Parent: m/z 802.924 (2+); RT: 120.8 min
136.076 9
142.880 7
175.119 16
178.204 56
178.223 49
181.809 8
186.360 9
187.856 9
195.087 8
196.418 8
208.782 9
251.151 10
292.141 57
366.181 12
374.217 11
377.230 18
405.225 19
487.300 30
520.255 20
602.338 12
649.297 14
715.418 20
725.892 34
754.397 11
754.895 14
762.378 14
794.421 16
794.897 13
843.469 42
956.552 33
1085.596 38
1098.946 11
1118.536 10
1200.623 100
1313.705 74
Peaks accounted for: y1 at 175.119, y3 at 374.217, y4 at 487.300, y6 at 715.418, y7 at 843.469, y8 at 956.552, y9 at 1085.596, y10 at 1200.623, y11 at 1313.705, y12^2 at 725.892, y13^2 at 754.397, b3 at 292.141, b4 at 405.225, b5 at 520.255, b6 at 649.297, b7 at 762.378, a4 at 377.230, int(GH) at 195.087, int(HL) at 251.151, y13^2+i at 754.895
Possible identities:
- PGHLDEIQLDIQAR | firm, 99%
Modified residues: none
Share of listed intensity explained: 71%
Specificity: one end was not made by the enzyme
Residues the ladder does not order: L9-D10, Q12-A13

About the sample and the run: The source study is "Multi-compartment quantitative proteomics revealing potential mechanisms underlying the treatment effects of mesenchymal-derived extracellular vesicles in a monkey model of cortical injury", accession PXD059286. The sample was taken from Macaca mulatta. High Select depletion of abundant plasma proteins, detergent-cocktail extraction, precipitation and on-pellet trypsin digestion (SEPOD); nano-LC on 65 cm CSH C18 column, 180 min gradient, Orbitrap Fusion Lumos DDA, 240k MS1, HCD MS2 in Orbitrap. Sample details: material: depleted plasma; health: cortical injury of primary motor cortex; time: 14 days after injury (before second infusion). The peptides result from digestion with trypsin. The spectra come from Orbitrap Fusion Lumos, and fragmentation was by HCD.